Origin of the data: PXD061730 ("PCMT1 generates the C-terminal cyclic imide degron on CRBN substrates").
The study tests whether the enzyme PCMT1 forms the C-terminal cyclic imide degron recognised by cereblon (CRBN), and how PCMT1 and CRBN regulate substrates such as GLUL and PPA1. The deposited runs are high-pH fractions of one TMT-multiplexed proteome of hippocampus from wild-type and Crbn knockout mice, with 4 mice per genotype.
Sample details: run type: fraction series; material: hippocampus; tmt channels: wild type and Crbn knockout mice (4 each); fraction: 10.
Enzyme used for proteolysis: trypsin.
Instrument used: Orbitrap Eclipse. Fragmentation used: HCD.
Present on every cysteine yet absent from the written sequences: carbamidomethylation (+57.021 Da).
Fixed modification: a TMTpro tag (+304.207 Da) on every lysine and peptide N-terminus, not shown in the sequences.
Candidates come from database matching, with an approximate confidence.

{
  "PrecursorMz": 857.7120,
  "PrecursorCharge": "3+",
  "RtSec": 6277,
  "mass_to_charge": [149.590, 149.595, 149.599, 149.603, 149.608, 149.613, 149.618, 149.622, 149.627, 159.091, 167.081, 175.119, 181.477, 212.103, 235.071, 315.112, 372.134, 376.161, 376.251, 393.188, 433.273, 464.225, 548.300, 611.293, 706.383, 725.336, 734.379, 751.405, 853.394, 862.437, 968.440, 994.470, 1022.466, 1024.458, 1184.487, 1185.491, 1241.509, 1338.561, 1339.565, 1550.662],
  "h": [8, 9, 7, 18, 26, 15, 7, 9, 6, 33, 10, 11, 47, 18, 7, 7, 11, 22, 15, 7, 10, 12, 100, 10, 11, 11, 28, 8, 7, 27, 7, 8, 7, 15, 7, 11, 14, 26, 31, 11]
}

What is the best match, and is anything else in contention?
  AGDWQCPNPGCGNQNFAW(+31.99)R (prob. 0.90)

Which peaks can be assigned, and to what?
159.09 imm W, 175.12 y1, 212.10 int(PN), 315.11 int(PGC), 372.13 int(CPN), 376.16 y2-NH3, 376.25 b1, 393.19 y2, 433.27 b2, 464.23 y3, 548.30 b3, 611.29 y4, 706.38 a4, 725.34 y5, 734.38 b4, 853.39 y6, 862.44 b5, 994.47 a6, 1022.47 b6, 1024.46 y8, 1184.49 y9, 1241.51 y10, 1338.56 y11, 1339.57 y11 M+1

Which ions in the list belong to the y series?
y1, y2, y3, y4, y5, y6, y8, y9, y10 and y11.

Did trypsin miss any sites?
No, none.

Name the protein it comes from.
RNA-binding protein EWS (EWSR1, Q01844, Homo sapiens), residues 519 to 537; number of other genes with the same peptide: 1.

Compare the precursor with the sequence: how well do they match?
Error +0.1 ppm vs. calculated m/z 857.7119.